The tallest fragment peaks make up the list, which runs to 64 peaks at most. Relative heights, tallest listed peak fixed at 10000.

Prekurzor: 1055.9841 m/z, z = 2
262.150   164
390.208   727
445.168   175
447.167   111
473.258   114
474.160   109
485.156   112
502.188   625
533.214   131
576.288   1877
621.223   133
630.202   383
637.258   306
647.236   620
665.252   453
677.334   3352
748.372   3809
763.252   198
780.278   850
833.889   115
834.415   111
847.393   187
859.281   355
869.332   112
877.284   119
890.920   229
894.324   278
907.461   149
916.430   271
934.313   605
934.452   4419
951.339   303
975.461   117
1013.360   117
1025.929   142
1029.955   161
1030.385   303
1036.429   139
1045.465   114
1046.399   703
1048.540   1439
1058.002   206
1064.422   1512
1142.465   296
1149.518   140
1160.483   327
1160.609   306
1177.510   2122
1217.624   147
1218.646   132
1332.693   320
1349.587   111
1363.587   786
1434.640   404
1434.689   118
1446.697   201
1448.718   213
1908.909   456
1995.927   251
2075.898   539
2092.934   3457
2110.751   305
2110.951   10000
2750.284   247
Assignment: DSQNGYDNGIIWATWQSR (99%)
Modifications: none; Calculated monoisotopic mass: 2109.9504 Da; Error: +1.5 ppm; Bonds covered: 16 of 17; Measured neutral mass: 2109.954 Da; Order taken from the database: S17-R18
Assigned peaks: {"262.150": "y2", "390.208": "y3", "576.288": "y4", "677.334": "y5", "748.372": "y6", "934.452": "y7", "1160.609": "y9", "1446.697": "y12", "890.920": "y15^2", "1908.909": "y16", "1995.927": "y17", "445.168": "b4", "502.188": "b5", "665.252": "b6", "780.278": "b7", "894.324": "b8", "951.339": "b9", "1064.422": "b10", "1177.510": "b11", "1363.587": "b12", "647.236": "b6-18", "763.252": "b7-17", "934.313": "b9-17", "1160.483": "b11-17", "637.258": "a6", "1036.429": "a10", "1149.518": "a11", "2110.951": "prec"}

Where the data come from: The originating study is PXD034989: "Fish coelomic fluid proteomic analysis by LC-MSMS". Digestion enzyme: trypsin. The mass spectrometer used for acquisition was timsTOF Pro.